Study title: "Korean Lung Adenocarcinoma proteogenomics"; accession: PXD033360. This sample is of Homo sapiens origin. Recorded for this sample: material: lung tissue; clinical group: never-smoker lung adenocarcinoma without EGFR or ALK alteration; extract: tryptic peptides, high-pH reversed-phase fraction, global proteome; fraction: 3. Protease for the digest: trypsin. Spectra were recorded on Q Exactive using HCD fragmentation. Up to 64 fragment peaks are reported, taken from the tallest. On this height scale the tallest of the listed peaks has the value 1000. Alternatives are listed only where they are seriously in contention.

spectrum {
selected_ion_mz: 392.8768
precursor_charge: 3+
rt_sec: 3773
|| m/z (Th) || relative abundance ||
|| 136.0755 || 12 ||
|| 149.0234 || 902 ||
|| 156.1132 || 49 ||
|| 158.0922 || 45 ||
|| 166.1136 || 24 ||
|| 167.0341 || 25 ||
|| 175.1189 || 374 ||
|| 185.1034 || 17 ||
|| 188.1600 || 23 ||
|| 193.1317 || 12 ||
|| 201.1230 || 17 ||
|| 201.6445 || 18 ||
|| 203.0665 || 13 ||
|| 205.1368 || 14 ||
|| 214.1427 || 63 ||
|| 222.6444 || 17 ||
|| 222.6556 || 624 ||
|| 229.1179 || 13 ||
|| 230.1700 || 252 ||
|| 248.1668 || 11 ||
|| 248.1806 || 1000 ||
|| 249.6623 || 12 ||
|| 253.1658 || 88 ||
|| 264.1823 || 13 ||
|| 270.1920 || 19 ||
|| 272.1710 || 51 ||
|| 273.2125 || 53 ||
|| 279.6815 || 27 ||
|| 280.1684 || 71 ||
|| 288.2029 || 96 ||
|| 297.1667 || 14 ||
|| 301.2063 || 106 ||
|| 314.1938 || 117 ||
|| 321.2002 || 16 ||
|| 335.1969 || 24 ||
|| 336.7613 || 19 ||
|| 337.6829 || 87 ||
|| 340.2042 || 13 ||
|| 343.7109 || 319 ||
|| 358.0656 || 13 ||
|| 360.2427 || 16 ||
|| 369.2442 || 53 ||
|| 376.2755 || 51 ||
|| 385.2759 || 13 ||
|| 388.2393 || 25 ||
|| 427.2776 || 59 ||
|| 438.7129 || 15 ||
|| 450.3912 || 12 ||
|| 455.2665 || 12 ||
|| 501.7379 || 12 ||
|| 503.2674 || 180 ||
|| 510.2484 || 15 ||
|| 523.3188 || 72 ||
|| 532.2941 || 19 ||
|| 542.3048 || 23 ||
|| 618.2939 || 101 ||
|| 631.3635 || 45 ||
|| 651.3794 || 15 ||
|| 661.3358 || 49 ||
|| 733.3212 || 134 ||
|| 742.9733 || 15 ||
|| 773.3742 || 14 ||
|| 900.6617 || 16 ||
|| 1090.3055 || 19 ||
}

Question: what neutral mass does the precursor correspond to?
Applying (m/z − 1.00728) × 3 yields 1175.609 Da.

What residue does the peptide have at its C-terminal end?
The residue is arginine (R).

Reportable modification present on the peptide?
Yes. To report: a TMT 6/10/11-plex tag on the N-terminus.

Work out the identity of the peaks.
158.09 → y1-NH3
166.11 → y2^2+
175.12 → y1
214.14 → y3-NH3^2+
222.66 → y3^2+
230.17 → whole tag
273.21 → a1
280.17 → y4^2+
301.21 → b1
314.19 → y2-NH3
337.68 → y5^2+
360.24 → a2
388.24 → b2
427.28 → y3-NH3
438.71 → y7^2+
503.27 → b3
542.30 → y4-NH3
618.29 → b4
733.32 → b5

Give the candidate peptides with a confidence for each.
(+229.16)-ASDDDLRR (prob. 99%)

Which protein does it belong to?
Myotubularin (MTM1, Q13496), residues 208 to 215.